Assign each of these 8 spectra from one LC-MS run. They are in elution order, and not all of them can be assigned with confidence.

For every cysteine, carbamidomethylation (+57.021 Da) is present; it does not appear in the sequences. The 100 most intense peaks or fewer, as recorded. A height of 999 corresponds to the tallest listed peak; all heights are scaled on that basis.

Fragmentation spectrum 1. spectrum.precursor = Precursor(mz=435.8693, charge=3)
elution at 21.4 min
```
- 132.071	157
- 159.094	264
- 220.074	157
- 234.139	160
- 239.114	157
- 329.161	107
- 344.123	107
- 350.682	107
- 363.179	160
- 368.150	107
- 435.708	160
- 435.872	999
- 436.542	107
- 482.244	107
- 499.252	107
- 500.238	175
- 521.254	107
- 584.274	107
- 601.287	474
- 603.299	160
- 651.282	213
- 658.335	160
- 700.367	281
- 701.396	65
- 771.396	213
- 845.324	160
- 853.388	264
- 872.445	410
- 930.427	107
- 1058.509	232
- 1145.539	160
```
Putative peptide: CSWTAVTHESK (99%)
Source protein: Cubilin (Cubn, Q9JLB4)
Peak labels: 159.094: imm W, 220.074: a2, 234.139: y2, 239.114: int TH, 350.682: y6++, 363.179: y3, 482.244: y4-H2O, 500.238: y4, 521.254: y9-NH3++, 584.274: y5-NH3, 601.287: y5, 700.367: y6, 771.396: y7, 872.445: y8, 1058.509: y9, 1145.539: y10

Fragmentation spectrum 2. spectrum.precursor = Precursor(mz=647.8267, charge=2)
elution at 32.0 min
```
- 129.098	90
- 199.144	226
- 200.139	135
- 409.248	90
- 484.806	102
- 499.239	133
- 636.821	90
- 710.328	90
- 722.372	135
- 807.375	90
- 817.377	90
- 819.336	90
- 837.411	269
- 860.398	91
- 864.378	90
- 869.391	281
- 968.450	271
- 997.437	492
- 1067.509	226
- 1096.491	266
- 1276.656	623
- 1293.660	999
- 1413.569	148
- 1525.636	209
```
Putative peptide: VVVCDNGTGFVK (90%)
Peak labels: 199.144: b2, 722.372: y7, 837.411: y8, 997.437: y9, 1096.491: y10

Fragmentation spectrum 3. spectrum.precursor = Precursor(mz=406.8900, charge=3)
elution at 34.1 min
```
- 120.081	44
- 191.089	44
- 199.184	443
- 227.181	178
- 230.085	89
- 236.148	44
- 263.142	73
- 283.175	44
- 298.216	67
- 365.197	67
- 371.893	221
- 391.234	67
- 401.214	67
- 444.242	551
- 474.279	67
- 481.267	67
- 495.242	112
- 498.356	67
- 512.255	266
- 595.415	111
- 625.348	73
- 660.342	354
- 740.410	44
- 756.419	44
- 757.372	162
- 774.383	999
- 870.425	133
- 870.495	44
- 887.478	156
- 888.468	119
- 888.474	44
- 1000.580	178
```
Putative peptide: NLM[+15.9949]TALNIQGK (50%) / another sequence or form (50%)
Peak labels: 401.214: p-NH3+++, 660.342: b6, 774.383: b7, 870.425: b8-NH3, 887.478: b8, 888.474: b8 isotope

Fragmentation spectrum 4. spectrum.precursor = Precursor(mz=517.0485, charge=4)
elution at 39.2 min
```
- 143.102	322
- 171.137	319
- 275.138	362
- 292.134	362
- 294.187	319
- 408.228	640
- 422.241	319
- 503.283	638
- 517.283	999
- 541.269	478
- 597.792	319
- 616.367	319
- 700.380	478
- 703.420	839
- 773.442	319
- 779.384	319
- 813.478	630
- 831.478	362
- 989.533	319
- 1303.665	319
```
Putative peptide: AIHQHLLPPVQQSLNTLR (90%)
Source protein: Prominin-1 (Prom1, O54990)
Peak labels: 294.187: a3, 422.241: int PPVQ, 616.367: y5, 700.380: b6, 703.420: y6, 773.442: b14-NH3++, 813.478: b7, 831.478: y7

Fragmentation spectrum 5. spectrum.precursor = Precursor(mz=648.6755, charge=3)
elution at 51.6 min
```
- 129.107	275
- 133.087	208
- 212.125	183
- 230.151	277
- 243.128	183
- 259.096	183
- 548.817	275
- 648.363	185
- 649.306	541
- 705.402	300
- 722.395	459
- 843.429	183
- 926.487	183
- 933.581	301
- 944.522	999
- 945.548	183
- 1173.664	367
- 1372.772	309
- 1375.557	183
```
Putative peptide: EELEAAQTKPSPLDLFR (90%)
Source protein: Solute carrier family 22 member 19 (Slc22a19, Q8VCA0)
Peak labels: 230.151: int TK, 259.096: b2, 722.395: y13++, 944.522: y8, 1173.664: y10, 1372.772: y12

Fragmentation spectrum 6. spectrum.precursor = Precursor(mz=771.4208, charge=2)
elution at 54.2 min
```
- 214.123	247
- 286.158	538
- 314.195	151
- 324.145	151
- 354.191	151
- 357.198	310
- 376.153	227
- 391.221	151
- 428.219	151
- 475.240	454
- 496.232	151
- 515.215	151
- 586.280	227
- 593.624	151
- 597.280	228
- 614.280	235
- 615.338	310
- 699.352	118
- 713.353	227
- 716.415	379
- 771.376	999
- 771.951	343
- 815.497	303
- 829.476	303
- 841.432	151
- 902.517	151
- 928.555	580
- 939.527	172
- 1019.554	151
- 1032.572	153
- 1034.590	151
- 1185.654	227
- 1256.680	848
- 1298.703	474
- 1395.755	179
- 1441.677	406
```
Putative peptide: VWAQEVLLQVNDK (90%)
Source protein: Epidermal growth factor receptor kinase substrate 8-like protein 2 (Eps8l2, Q99K30)
Peak labels: 286.158: b2, 357.198: b3, 586.280: y5-NH3, 713.353: b6, 829.476: y7, 928.555: y8, 939.527: b8, 1185.654: y10, 1256.680: y11, 1395.755: b12

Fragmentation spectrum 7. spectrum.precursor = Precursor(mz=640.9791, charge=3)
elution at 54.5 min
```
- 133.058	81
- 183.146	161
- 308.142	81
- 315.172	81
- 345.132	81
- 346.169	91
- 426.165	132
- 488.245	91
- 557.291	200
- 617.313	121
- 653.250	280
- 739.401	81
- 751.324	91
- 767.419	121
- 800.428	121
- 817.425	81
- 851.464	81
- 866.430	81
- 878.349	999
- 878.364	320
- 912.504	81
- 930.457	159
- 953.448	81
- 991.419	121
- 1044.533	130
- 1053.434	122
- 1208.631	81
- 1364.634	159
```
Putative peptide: AGDTVIPLYIPQCGECK (90%)
Source protein: Alcohol dehydrogenase class-3 (Adh5, P28474)
Peak labels: 557.291: b6, 653.250: y5, 767.419: b8, 878.349: y7, 991.419: y8, 1364.634: y11

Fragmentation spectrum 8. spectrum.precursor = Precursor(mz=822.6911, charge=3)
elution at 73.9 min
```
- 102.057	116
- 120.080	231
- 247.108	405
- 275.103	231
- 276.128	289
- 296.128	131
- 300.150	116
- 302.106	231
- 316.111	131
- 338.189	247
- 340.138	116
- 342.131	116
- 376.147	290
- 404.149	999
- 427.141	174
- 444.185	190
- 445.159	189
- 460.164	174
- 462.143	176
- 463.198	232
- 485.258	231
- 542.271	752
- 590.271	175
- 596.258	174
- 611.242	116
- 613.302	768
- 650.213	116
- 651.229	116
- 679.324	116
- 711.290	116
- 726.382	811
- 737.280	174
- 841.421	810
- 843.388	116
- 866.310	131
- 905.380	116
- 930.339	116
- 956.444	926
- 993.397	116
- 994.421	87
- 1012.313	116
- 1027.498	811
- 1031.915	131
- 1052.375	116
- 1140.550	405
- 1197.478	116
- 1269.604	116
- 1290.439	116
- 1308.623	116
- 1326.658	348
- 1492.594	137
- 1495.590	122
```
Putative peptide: [-17.0265]-QYEMDSQFQGELADDLAGFYR (99%)
Source protein: Aminopeptidase N (Anpep, P97449)
Peak labels: 120.080: imm F, 247.108: a2, 275.103: b2, 338.189: y2, 376.147: a3, 404.149: b3, 485.258: y3, 542.271: y4, 613.302: y5, 650.213: b5, 726.382: y6, 841.421: y7, 956.444: y8, 1027.498: y9, 1140.550: y10, 1269.604: y11, 1308.623: y12-H2O, 1326.658: y12, 1492.594: b13-H2O

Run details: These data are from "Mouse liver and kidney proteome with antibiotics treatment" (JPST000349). The origin of the sample is Mus musculus. Sample conditions: material: kidney. Proteins were subjected to digestion with trypsin. Data were collected on TripleTOF 5600.